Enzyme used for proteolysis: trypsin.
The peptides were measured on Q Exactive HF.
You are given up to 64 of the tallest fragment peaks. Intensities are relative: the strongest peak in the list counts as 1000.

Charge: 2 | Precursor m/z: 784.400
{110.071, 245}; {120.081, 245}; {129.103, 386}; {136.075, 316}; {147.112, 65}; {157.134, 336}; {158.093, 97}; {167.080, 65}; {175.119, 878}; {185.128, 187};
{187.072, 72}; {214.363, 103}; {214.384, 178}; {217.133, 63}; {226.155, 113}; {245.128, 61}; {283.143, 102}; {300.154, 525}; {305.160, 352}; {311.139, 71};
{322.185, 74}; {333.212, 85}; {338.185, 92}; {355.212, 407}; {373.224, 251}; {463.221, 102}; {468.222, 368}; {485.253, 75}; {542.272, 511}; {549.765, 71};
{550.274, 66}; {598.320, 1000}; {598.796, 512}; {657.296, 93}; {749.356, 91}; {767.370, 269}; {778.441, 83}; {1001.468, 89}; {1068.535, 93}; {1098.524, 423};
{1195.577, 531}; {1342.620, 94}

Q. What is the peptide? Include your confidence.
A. KPFPPGSSIN(deam)GFYR - 99%

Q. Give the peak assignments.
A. 120.08: imm F, 136.08: imm Y, 158.09: y1-NH3, 175.12: y1, 217.13: int PF-CO, 226.16: b2, 245.13: int PF, 283.14: int FY-CO, 311.14: int FY, 338.19: y2, 355.21: b3-H2O, 373.22: b3, 468.22: y3-NH3, 485.25: y3, 542.27: y4, 549.77: y10++, 657.30: y5, 1001.47: y9, 1098.52: y10, 1195.58: y11

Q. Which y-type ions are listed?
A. y1, y2, y3, y4, y5, y9, y10 and y11.

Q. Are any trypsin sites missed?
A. No missed sites.

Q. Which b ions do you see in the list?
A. b2 and b3.